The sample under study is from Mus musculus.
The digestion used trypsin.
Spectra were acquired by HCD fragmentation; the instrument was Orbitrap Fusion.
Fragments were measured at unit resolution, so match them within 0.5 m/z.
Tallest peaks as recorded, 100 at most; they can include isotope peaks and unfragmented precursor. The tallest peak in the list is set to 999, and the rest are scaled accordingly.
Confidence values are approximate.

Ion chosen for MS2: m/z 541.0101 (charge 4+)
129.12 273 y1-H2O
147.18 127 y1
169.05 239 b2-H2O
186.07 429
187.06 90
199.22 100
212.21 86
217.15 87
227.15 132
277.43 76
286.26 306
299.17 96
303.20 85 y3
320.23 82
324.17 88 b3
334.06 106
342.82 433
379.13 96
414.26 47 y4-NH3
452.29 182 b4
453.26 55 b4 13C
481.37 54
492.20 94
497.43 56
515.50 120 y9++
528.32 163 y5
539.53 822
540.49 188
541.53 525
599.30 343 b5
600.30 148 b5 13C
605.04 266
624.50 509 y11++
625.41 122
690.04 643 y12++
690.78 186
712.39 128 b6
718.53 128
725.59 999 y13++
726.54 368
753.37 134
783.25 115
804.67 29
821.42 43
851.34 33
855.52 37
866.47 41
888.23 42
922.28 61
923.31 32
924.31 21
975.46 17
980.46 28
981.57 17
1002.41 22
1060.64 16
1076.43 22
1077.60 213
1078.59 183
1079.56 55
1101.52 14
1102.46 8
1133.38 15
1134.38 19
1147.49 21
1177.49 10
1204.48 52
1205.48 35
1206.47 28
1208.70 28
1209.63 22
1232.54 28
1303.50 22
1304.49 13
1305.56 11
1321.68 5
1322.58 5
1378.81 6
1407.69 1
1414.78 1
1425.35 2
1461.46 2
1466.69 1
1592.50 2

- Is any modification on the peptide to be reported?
  No, none to report.

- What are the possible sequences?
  {"SVHQFLAMCDRDETPQGVK": 0.99}